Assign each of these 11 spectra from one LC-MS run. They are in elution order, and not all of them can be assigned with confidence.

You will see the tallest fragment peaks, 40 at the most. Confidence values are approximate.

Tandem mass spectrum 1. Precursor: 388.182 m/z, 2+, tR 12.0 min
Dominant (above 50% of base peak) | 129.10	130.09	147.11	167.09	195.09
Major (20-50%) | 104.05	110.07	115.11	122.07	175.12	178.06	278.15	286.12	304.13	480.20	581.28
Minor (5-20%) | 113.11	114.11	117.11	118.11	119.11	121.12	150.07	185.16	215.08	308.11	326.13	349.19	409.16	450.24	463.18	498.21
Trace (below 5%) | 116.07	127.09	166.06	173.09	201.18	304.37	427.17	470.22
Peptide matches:
#1 GHMTAMK [90%]
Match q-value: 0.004 | Stretches of unproven order: G1-H2
Ion assignments: 195.09: b2, 129.10: y1-H2O, 130.09: y1-NH3, 147.11: y1, 167.09: a2, 104.05: imm. M, 110.07: imm. H, 581.28: y5, 304.13: int(MTA), 278.15: y2, 286.12: int(MTA-H2O), 480.20: b5-H2O, 326.13: b3, 498.21: b5, 450.24: y4, 349.19: y3, 409.16: b4-H2O, 308.11: b3-H2O, 427.17: b4, 470.22: a5, 173.09: int(TA)

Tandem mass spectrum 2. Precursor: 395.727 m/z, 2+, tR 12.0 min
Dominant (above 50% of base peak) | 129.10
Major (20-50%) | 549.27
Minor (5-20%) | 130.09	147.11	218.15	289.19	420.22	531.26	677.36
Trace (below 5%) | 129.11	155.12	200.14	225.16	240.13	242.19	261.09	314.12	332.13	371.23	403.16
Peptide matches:
#1 LKEMAAK [98%]
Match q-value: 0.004 | Stretches of unproven order: none
Ion assignments: 129.10: y1-H2O, 549.27: y5, 677.36: y6, 147.11: y1, 218.15: y2, 130.09: y1-NH3, 531.26: y5-H2O, 289.19: y3, 420.22: y4, 332.13: int(EMA), 314.12: int(EMA-H2O), 242.19: b2, 261.09: int(EM), 403.16: int(EMAA), 200.14: y2-H2O, 225.16: b2-NH3, 371.23: b3

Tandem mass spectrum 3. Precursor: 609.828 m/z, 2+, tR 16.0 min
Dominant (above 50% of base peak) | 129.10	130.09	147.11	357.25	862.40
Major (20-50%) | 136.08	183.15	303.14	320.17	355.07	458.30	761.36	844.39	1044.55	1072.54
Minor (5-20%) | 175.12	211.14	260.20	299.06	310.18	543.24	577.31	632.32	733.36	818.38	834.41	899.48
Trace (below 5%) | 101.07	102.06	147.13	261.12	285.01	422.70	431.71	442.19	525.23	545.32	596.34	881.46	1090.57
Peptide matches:
#1 YRPSQETPIK [95%]
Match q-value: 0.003 | Stretches of unproven order: Y1-R2, P3-Q5
Ion assignments: 147.11: y1, 862.40: b7, 130.09: y1-NH3, 129.10: y1-H2O, 357.25: y3, 303.14: b2-NH3, 1044.55: a9, 183.15: int(PI-CO), 761.36: b6, 320.17: b2, 136.08: imm. Y, 844.39: b7-H2O, 1072.54: b9, 458.30: y4, 899.48: y8, 834.41: a7, 211.14: int(PI), 260.20: y2, 733.36: a6, 632.32: b5, 543.24: int(PSQET), 431.71: b7 2+, 101.07: imm. Q, 102.06: imm. E, 422.70: b7-H2O 2+, 881.46: y8-H2O, 442.19: int(PSQE)

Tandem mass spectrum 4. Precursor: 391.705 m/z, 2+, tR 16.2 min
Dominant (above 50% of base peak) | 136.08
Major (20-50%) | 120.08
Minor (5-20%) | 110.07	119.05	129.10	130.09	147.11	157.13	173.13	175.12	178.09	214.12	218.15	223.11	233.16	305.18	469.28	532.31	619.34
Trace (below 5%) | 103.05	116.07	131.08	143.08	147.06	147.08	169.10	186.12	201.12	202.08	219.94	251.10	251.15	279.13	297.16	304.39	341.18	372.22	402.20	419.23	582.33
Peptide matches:
#1 YSLNSAK [95%]
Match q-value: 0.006 | Stretches of unproven order: none
Ion assignments: 136.08: imm. Y, 129.10: y1-H2O, 619.34: y6, 147.11: y1, 223.11: a2, 130.09: y1-NH3, 532.31: y5, 218.15: y2, 305.18: y3, 419.23: y4, 402.20: y4-NH3, 202.08: int(NS), 251.10: b2, 201.12: y2-NH3

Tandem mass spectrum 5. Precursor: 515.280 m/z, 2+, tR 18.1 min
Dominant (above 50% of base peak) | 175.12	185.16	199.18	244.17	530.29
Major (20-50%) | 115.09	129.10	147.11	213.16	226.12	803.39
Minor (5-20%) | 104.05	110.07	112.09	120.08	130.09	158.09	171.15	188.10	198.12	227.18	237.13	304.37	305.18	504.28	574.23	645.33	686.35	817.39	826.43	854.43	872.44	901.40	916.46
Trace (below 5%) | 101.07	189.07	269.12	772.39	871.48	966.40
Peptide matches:
#1 LLGTDPQTGK [90%]
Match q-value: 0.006 | Stretches of unproven order: G3-T4, P6-Q7
Ion assignments: 199.18: a2, 530.29: y5, 129.10: y1-H2O, 803.39: y8, 147.11: y1, 227.18: b2, 826.43: b8, 305.18: y3, 130.09: y1-NH3, 645.33: y6, 101.07: imm. Q

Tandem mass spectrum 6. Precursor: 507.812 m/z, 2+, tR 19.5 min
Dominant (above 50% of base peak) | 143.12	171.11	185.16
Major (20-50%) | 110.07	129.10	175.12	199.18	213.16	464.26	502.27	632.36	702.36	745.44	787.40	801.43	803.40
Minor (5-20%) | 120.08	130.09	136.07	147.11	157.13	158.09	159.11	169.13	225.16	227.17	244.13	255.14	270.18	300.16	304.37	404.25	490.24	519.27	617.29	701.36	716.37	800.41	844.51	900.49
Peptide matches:
#1 VAVLLDKEK [95%]
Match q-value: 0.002 | Stretches of unproven order: V1-A2, L5-D6, K7-E8
Ion assignments: 171.11: b2, 143.12: a2, 129.10: y1-H2O, 632.36: y5, 745.44: y6, 147.11: y1, 270.18: b3, 844.51: y7, 130.09: y1-NH3, 404.25: y3

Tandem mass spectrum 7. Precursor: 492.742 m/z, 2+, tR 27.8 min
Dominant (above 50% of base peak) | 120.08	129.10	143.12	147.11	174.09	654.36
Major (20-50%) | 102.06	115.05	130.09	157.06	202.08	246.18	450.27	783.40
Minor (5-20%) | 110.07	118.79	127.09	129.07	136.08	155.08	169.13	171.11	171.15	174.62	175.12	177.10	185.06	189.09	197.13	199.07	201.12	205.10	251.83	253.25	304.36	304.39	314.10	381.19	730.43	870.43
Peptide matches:
#1 NSEGFGFVK [95%]
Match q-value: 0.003 | Stretches of unproven order: G4-F5, G6-F7
Ion assignments: 120.08: imm. F, 147.11: y1, 654.36: y6, 174.09: a2, 129.10: y1-H2O, 130.09: y1-NH3, 450.27: y4, 202.08: b2, 246.18: y2, 102.06: imm. E, 783.40: y7, 314.10: b3-NH3, 177.10: int(GF-CO), 205.10: int(GF), 870.43: y8, 185.06: b2-NH3

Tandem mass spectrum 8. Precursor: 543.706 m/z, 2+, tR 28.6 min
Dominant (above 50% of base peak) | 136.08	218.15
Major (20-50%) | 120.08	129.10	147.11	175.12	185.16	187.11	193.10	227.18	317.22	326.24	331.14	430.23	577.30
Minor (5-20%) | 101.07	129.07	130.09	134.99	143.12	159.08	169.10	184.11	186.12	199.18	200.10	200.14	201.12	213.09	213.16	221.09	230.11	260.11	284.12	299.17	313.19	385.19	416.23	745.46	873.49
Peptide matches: no reliable match

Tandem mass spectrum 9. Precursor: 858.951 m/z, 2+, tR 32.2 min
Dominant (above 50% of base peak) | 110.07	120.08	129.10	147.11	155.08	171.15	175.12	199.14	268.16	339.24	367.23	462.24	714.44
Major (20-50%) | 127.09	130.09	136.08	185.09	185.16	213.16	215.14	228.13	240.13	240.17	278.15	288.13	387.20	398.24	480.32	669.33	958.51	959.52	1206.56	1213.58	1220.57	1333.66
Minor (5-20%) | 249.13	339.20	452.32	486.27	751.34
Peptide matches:
#1 LGLNITKDDGEVPAM(ox)K [50%]
Ion assignments: 462.24: y4, 129.10: y1-H2O, 147.11: y1, 130.09: y1-NH3, 398.24: b4, 1206.56: y11

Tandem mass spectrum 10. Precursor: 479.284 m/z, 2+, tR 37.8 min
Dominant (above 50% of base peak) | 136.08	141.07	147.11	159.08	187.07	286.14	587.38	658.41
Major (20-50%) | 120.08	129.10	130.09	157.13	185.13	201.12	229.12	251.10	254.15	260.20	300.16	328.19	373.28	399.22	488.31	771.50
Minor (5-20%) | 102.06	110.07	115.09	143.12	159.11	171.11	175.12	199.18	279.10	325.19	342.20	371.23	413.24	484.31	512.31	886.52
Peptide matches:
#1 ADLAVDLLK [99%]
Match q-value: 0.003 | Stretches of unproven order: none
Ion assignments: 658.41: y6, 587.38: y5, 187.07: b2, 159.08: a2, 147.11: y1, 286.14: int(AVD), 201.12: int(DL-CO), 260.20: y2, 399.22: int(DLAV), 129.10: y1-H2O, 300.16: b3, 771.50: y7, 488.31: y4, 328.19: int(VDL), 157.13: int(LA-CO), 373.28: y3, 229.12: int(DL), 185.13: int(LA), 130.09: y1-NH3, 143.12: int(AV-CO), 342.20: int(DLL), 886.52: y8, 171.11: int(AV)

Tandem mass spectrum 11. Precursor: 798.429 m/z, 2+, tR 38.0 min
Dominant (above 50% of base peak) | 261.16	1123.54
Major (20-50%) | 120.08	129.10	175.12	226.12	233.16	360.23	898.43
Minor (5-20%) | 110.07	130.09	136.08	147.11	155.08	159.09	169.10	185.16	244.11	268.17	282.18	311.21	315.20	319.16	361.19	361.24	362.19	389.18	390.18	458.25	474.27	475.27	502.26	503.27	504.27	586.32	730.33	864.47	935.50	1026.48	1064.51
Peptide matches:
#1 FLVIPGAPAPAEEER [90%]
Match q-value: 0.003 | Stretches of unproven order: F1-L2, G6-A7, P8-A9, P10-E14
Ion assignments: 261.16: b2, 1123.54: y11, 360.23: b3, 120.08: imm. F, 898.43: y8, 226.12: int(PGA), 233.16: a2, 175.12: y1, 169.10: int(AP), 155.08: int(PG), 730.33: y6, 1026.48: y10, 268.17: int(IPG)

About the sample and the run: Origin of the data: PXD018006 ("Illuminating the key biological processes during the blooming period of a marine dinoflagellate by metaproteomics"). The sample derives from Prorocentrum donghaiense. Sample conditions: material: cells (field phytoplankton); setting: coastal sea, dinoflagellate bloom area; extract: tryptic peptides, high-pH reversed-phase fraction. Proteins were proteolysed with trypsin. The peptide ions were fragmented by HCD; the mass spectrometer was Q Exactive HF.